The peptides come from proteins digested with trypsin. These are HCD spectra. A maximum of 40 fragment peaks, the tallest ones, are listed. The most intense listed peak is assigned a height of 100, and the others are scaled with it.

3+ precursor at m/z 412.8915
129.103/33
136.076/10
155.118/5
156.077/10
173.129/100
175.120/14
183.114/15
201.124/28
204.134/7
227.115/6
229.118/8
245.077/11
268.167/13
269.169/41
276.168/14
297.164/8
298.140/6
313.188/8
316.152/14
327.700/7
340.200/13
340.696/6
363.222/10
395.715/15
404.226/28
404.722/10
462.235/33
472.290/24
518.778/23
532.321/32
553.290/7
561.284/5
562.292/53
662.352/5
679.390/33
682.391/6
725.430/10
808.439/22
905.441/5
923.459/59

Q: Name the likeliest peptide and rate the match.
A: ISLDEFKQTR [99%]

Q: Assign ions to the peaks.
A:
- 173.129: a2
- 175.120: y1
- 183.114: b2-H2O
- 201.124: b2
- 229.118: LD internal
- 245.077: DE internal
- 276.168: y2
- 298.140: SLD-H2O internal
- 316.152: SLD internal
- 340.200: y5++
- 395.715: y6-H2O++
- 404.226: y3
- 404.722: y6++
- 462.235: y7++
- 518.778: y8++
- 532.321: y4
- 553.290: y9-H2O++
- 562.292: y9++
- 679.390: y5
- 808.439: y6
- 905.441: y7-H2O
- 923.459: y7